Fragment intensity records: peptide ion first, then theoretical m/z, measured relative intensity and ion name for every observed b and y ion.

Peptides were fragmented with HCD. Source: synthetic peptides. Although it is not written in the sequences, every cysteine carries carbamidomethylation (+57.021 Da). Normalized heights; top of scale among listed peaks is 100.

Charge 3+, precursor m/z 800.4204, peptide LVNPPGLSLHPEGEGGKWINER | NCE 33
	(175.119) 30 y1
	(213.160) 44 b2
	(327.203) 22 b3
	(686.336) 51 y12 2+
	(717.368) 19 y5
	(754.866) 9 y13 2+
	(854.924) 14 y15 2+
	(939.977) 20 y17 2+
	(959.506) 18 y8
	(988.503) 100 y18 2+
	(1037.029) 98 y19 2+
	(1094.051) 16 y20 2+
	(1145.570) 12 y10
	(1371.665) 65 y12
	(1508.724) 11 y13

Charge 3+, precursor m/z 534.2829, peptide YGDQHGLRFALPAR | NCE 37
	(175.119) 50 y1
	(221.092) 11 b2
	(336.119) 10 b3
	(343.209) 29 y3
	(415.753) 2 y7 2+
	(456.293) 8 y4
	(464.225) 3 b8 2+
	(472.295) 3 y8 2+
	(500.806) 68 y9 2+
	(527.330) 14 y5
	(537.759) 2 b9 2+
	(569.336) 63 y10 2+
	(629.820) 3 b11 2+
	(633.365) 50 y11 2+
	(674.398) 19 y6
	(690.878) 30 y12 2+
	(719.389) 100 y13 2+

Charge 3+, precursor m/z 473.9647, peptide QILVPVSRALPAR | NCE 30
	(172.108) 1 y3 2+
	(175.119) 5 y1
	(242.150) 2 b2
	(342.219) 1 y6 2+
	(343.209) 2 y3
	(355.234) 1 b3
	(385.735) 1 y7 2+
	(435.269) 3 y8 2+
	(456.293) 1 y4
	(483.796) 100 y9 2+
	(527.330) 1 y5
	(533.330) 23 y10 2+
	(589.872) 72 y11 2+
	(646.414) 5 y12 2+
	(966.584) 1 y9

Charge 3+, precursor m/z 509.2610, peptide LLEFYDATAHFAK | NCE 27
	(147.113) 11 y1
	(218.150) 12 y2
	(227.175) 67 b2
	(287.161) 1 y5 2+
	(337.685) 5 y6 2+
	(356.218) 11 b3
	(365.218) 19 y3
	(373.203) 12 y7 2+
	(430.717) 15 y8 2+
	(502.277) 21 y4
	(503.286) 4 b4
	(512.248) 52 y9 2+
	(573.314) 25 y5
	(585.783) 69 y10 2+
	(650.304) 100 y11 2+
	(674.362) 44 y6
	(706.846) 44 y12 2+
	(745.399) 44 y7
	(781.377) 3 b6
	(860.426) 82 y8
	(1023.489) 61 y9
	(1024.499) 26 b9
	(1170.558) 15 y10
	(1299.600) 1 y11

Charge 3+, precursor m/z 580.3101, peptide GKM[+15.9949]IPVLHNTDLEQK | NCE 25
	(147.113) 11 y1
	(186.124) 52 b2
	(259.153) 1 y4 2+
	(272.152) 1 b5 2+
	(275.171) 21 y2
	(321.686) 1 b6 2+
	(333.159) 9 b3
	(378.228) 2 b7 2+
	(404.214) 2 y3
	(446.243) 20 b4
	(446.757) 19 b8 2+
	(492.741) 28 y8 2+
	(503.779) 11 b9 2+
	(517.298) 15 y4
	(543.296) 2 b5
	(549.283) 13 y9 2+
	(554.303) 4 b10 2+
	(598.817) 3 y10 2+
	(611.816) 20 b11 2+
	(632.325) 8 y5
	(642.364) 8 b6
	(647.344) 100 y11 2+
	(668.358) 8 b12 2+
	(703.886) 38 y12 2+
	(732.879) 26 b13 2+
	(733.373) 29 y6
	(755.448) 14 b7
	(777.403) 87 y13 2+
	(796.909) 7 b14 2+
	(847.416) 25 y7
	(984.474) 10 y8
	(1097.559) 3 y9
	(1196.627) 1 y10
	(1293.680) 6 y11

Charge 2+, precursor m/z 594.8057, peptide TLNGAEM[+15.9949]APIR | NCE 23
	(175.119) 4 y1
	(215.139) 43 b2
	(288.203) 1 y2
	(329.182) 11 b3
	(366.689) 1 y6 2+
	(385.256) 16 y3
	(386.203) 4 b4
	(402.208) 1 y7 2+
	(430.718) 3 y8 2+
	(456.293) 11 y4
	(457.241) 4 b5
	(487.740) 100 y9 2+
	(544.282) 9 y10 2+
	(586.283) 53 b6
	(603.328) 14 y5
	(732.371) 34 y6
	(803.408) 13 y7
	(804.356) 4 b8
	(860.429) 39 y8
	(974.472) 78 y9
	(1014.492) 1 b10

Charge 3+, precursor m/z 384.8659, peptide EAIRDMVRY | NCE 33
	(182.081) 32 y1
	(201.087) 3 b2
	(338.182) 27 y2
	(420.213) 100 y6 2+
	(437.251) 77 y3
	(476.755) 55 y7 2+
	(512.274) 20 y8 2+
	(568.291) 39 y4
	(683.318) 26 y5

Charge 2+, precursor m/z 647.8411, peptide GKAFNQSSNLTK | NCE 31
	(147.113) 30 y1
	(186.124) 75 b2
	(248.160) 44 y2
	(257.161) 36 b3
	(404.229) 17 b4
	(619.330) 13 y11 2+
	(649.352) 50 y6
	(777.410) 26 y7
	(891.453) 60 y8
	(934.438) 17 b9
	(1038.521) 66 y9
	(1109.559) 100 y10
	(1148.569) 16 b11